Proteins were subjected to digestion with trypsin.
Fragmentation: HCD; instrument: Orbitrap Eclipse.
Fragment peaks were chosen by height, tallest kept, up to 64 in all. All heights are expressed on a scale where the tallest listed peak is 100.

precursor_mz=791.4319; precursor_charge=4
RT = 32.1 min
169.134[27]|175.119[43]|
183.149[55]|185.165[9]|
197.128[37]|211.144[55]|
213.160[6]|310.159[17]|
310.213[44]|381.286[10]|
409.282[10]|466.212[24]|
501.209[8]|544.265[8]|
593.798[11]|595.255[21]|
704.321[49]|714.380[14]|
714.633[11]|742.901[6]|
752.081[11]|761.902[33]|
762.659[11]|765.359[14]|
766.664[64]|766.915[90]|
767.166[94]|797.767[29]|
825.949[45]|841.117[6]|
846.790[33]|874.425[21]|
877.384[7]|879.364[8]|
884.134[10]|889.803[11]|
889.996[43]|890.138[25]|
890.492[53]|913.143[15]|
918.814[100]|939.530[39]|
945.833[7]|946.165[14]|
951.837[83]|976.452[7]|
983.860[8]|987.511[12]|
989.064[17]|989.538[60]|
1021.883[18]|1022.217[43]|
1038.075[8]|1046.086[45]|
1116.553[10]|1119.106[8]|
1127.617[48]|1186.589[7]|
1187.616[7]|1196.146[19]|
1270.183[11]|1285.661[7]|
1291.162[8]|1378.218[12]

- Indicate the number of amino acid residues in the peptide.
  Length: 27 residues.

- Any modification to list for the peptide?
  No, none to report.

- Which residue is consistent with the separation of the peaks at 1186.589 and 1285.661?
  The difference is 99.072, which corresponds to valine (V), residue mass 99.068.

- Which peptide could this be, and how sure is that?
  VPLVSEFHYNVVKKNATRLNSSIIYDR
P(correct): 0.99

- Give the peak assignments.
  169.134 a2, 175.119 y1, 183.149 int. PL-CO, 185.165 int. LV-CO, 197.128 b2, 211.144 int. PL, 213.160 int. LV, 310.213 b3, 381.286 a4, 409.282 b4, 501.209 int. SEFH, 593.798 b10^2, 752.081 y19^3, 761.902 y13^2, 766.664 y26^4, 766.915 y26^4 13C, 767.166 y26^4 13C2, 797.767 y20^3, 825.949 y14^2, 846.790 y21^3, 889.803 y22^3, 889.996 y15^2, 890.138 y22^3 13C, 890.492 y15^2 13C, 918.814 y23^3, 939.530 y16^2, 951.837 y24^3, 989.064 y17^2, 989.538 y25^3, 1021.883 y26^3, 1022.217 y26^3 13C, 1046.086 y18^2, 1119.106 y19-NH3^2, 1127.617 y19^2, 1186.589 b10, 1196.146 y20^2, 1285.661 b11